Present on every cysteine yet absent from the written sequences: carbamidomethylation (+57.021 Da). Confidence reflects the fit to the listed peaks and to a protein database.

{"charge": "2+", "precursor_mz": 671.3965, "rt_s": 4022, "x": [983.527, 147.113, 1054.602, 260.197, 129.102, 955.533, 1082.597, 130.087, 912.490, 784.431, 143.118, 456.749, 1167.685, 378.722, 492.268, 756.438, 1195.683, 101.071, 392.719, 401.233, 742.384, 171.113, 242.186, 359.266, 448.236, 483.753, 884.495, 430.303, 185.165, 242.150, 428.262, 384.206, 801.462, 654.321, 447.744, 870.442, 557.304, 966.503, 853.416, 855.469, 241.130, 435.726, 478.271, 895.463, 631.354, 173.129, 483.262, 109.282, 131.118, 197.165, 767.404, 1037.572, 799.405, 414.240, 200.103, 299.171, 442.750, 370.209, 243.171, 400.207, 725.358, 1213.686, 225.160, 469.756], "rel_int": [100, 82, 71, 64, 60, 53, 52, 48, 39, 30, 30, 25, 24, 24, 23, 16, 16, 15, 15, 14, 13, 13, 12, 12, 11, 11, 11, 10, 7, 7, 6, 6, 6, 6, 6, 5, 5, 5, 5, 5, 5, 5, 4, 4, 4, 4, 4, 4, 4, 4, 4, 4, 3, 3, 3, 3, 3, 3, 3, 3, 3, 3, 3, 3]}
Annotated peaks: [(983.527, "b9"), (147.113, "y1"), (1054.602, "a10"), (260.197, "y2"), (129.102, "y1-H2O"), (955.533, "a9"), (1082.597, "b10"), (130.087, "y1-NH3"), (912.490, "b8"), (784.431, "b7"), (143.118, "a2"), (456.749, "b8++"), (1167.685, "a11"), (492.268, "b9++"), (756.438, "a7"), (1195.683, "b11"), (101.071, "imm(Q)"), (392.719, "b7++"), (171.113, "b2"), (242.186, "y2-H2O"), (359.266, "y3"), (448.236, "b8-NH3++"), (483.753, "b9-NH3++"), (884.495, "a8"), (430.303, "y4"), (242.150, "internal LQ"), (428.262, "b4"), (384.206, "b7-NH3++"), (654.321, "b6-NH3"), (447.744, "b8-H2O++"), (557.304, "b5"), (966.503, "b9-NH3"), (895.463, "b8-NH3"), (483.262, "b9-H2O++"), (767.404, "b7-NH3"), (200.103, "internal QA"), (299.171, "internal QAV"), (243.171, "y2-NH3")]
Interpretation: GITRENLQAVLK (prob. 99%)
Formula: C58H104N18O18
Monoisotopic mass: 1340.7776 Da
Mass error: +0.6 ppm
Share of listed intensity explained: 86%
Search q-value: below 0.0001
Neutral mass: 1340.778 Da

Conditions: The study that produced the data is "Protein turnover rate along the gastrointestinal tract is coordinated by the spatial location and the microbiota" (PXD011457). Sample from Mus musculus. Recorded for this sample: fraction: SAX fraction pH 11. Cleavage enzyme: trypsin. Frag. method: HCD.